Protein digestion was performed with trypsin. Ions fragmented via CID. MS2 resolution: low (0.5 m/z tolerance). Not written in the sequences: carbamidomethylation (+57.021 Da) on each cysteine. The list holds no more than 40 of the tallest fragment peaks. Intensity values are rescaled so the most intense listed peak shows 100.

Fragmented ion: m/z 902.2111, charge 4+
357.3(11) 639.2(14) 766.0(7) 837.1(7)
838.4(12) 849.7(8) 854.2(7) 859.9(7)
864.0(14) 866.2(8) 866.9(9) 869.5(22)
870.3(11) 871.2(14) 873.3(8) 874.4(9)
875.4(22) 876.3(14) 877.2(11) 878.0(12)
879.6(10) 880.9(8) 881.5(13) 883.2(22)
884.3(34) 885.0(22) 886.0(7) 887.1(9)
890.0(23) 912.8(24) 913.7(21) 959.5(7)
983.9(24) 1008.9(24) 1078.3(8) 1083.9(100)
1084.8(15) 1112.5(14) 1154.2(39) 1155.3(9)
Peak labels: y3 +PIK at 357.3 | y9 at 869.5 | y26(3+) at 878.0 | b10 at 873.3 | b23(2+) at 1112.5 | b26(3+) +AQS at 837.1 | b31(3+) at 1008.9 | b34(3+) +PGA at 1083.9 | y7 or b8-H2O at 639.2 | y9 13C at 870.3
Interpretation: SLDGAAAAESTDRSPRPTSAPAIAQSQVTEGPGAPIK at M+1 (prob. 45%); else other (prob. 55%)